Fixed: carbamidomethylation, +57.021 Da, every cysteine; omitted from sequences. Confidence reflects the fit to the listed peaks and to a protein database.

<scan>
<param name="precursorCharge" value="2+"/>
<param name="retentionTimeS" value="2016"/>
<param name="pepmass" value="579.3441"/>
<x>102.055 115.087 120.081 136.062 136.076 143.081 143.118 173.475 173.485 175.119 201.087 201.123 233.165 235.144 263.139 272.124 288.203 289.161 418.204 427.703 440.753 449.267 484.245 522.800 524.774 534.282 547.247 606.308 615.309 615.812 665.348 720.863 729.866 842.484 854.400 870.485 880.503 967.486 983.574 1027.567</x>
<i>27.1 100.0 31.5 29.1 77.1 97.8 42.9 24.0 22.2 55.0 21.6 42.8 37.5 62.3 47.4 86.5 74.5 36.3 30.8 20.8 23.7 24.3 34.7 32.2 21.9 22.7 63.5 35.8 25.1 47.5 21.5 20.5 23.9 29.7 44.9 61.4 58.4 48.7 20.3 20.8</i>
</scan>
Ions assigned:
175.119 → y1
288.203 → y2
449.267 → y8²⁺
522.800 → y9²⁺
870.485 → b8
983.574 → b9
880.503 → y8-NH3
440.753 → y8-NH3²⁺
1027.567 → y9-NH3
233.165 → a2
842.484 → a8
102.055 → imm E
120.081 → imm F
Candidate: IFGPVARELR - strong
Modified residues: none | Molecular formula: C53H88N16O13 | Calculated mass: 1156.6717 Da | Precursor error: +1.7 ppm | Cleavages seen: 4 of 9 | Source protein: Large ribosomal subunit protein uL14 (rplN, T0D825) | Protein's organism: Alicyclobacillus acidoterrestris | Observed mass: 1156.674 Da

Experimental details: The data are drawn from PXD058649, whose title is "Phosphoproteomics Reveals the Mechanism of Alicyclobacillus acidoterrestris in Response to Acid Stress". In terms of species, the sample is from Alicyclobacillus acidoterrestris. Sample details: material: cells; medium: AAM medium. Protease for the digest: trypsin. Spectra were recorded on Q Exactive HF using HCD fragmentation.